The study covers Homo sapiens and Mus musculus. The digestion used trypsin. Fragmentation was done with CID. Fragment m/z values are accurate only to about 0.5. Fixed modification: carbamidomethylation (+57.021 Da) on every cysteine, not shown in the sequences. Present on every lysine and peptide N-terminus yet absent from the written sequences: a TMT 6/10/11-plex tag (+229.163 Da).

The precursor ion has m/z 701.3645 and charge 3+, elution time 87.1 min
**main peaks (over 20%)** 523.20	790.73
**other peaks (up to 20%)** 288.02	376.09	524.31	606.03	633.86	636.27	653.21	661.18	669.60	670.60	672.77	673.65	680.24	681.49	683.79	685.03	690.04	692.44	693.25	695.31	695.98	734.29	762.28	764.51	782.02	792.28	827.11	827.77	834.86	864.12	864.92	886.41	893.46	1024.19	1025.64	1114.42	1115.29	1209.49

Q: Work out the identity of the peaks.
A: 376.09 [y1 +K]; 523.20 [y2 +F]; 636.27 [y3 +L]; 764.51 [y4 +Q]; 893.46 [y5 +E]; 1024.19 [b7]; 1209.49 [b9 +GQ]; 669.60 [b10^2 +E]; 790.73 [b12^2 +QL]; 864.12 [b13^2 +F]; 524.31 [y2 isotope]

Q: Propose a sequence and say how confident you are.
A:
1) YSESQAEGQEQLFK	confident, 99%

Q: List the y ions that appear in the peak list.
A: y1, y2, y3, y4 and y5.

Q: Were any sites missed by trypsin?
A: No missed sites.

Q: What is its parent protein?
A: Intermembrane lipid transfer protein VPS13D (VPS13D, Q5THJ4, Homo sapiens), residues 4243 to 4256 (other genes whose proteins hold it: 1).

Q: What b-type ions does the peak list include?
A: b7, b9, b10, b12 and b13.